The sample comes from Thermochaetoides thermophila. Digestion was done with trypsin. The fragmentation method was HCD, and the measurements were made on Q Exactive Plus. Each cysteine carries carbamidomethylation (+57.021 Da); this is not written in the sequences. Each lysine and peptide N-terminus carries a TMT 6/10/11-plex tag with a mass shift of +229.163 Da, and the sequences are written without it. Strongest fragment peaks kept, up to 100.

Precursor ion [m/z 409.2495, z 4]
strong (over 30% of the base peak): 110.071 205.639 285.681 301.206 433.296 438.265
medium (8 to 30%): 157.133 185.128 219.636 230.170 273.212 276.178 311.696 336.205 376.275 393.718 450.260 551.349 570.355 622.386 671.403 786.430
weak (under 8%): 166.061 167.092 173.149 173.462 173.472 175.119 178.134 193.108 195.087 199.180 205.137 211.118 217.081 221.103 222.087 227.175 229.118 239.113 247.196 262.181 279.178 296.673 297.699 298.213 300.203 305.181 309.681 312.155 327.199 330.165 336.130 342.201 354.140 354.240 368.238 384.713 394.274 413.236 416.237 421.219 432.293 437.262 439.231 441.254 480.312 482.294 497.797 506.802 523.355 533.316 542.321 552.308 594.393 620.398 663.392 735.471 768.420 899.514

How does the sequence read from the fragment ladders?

The precursor appears at m/z 409.2495 with charge 4+; its neutral mass is 1632.969 Da.

y-ion series, C-terminus onward, starting at 19.018 (water plus a proton):
y1 376.275: +357.257 = K(+229.16)
y2 433.296: +57.021 = G
y3 570.355: +137.059 = H
y4 671.403: +101.048 = T
y5 786.430: +115.027 = D
y6 899.514: +113.084 = L/I
The gap from the last y ion to the whole peptide (MH+) is 734.46, which corresponds to a stretch that the mass alone does not identify

b ions read from the N-terminal end; the starting point is a proton (1.007):
b1 301.206: +300.199 = A with the terminal +229.16
b2 438.265: +137.059 = H
b3 551.349: +113.084 = L/I
b4 622.386: +71.037 = A
b5 735.471: +113.085 = L/I

Result: AHLALLDTHGK, 1632.972 Da (calculated). Telling L from I takes more than these masses.

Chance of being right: 0.99
What each peak is:
376.275,y1
433.296,y2
570.355,y3
285.681,y3 2+
671.403,y4
336.205,y4 2+
786.430,y5
393.718,y5 2+
899.514,y6
450.260,y6 2+
506.802,y7 2+
542.321,y8 2+
301.206,b1
438.265,b2
219.636,b2 2+
551.349,b3
276.178,b3 2+
622.386,b4
311.696,b4 2+
735.471,b5
368.238,b5 2+
482.294,b7 2+
327.199,y4-H2O 2+
768.420,y5-H2O
384.713,y5-H2O 2+
441.254,y6-H2O 2+
497.797,y7-H2O 2+
533.316,y8-H2O 2+
273.212,a1
523.355,a3
594.393,a4
157.133,internal LA-CO
167.092,internal HG-CO
185.128,internal LA
195.087,internal HG
199.180,internal LL-CO
211.118,internal TH-CO
217.081,internal DT
221.103,internal TH-H2O
227.175,internal LL
229.118,internal LD
239.113,internal TH
298.213,internal LAL
312.155,internal LDT-H2O
330.165,internal LDT
336.130,internal DTH-H2O
342.201,internal LLD
354.140,internal DTH
413.236,internal ALLD
110.071,immonium H
230.170,whole tag